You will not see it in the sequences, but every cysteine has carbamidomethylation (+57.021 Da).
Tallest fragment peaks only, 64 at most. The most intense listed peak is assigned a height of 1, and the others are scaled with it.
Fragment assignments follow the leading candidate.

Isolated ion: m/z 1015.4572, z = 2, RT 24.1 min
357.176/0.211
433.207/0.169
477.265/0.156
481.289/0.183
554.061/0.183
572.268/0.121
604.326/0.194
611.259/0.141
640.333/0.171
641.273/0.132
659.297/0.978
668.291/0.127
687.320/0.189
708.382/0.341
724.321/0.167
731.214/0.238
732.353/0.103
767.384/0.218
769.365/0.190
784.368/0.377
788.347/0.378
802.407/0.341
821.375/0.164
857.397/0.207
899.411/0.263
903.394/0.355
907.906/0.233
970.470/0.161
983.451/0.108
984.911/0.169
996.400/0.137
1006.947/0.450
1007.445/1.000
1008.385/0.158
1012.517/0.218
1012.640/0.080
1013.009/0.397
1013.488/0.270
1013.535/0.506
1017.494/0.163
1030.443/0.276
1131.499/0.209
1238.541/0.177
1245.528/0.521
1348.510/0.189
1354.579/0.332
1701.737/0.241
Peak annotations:
433.207 → y3
659.297 → y5
788.347 → y6
1030.443 → y8
1131.499 → y9
1245.528 → y10
1701.737 → y14
907.906 → y15^2+
572.268 → b5
899.411 → b8
668.291 → b6-H2O
983.451 → b9-NH3
1354.579 → b12-NH3
1006.947 → parent-NH3^2+
357.176 → int(INE)
1007.445 → parent-NH3^2+ M+1
Best candidate: SQINENVNTQNEPEEER
P(correct): 99%
Formula: C80H128N26O36; Share of listed intensity explained: 46%; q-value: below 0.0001; Neutral mass: 2028.900 Da; Order taken from the database: S1-Q2, N4-E5, N6-V7, Q10-N11, P13-E14, E15-R17

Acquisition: The sample is from Arabidopsis thaliana. Conditions of this sample: extract: IgG bead affinity purification, in-gel tryptic digest. The protein sample was treated with trypsin for digestion. Mass spectrometer: maXis.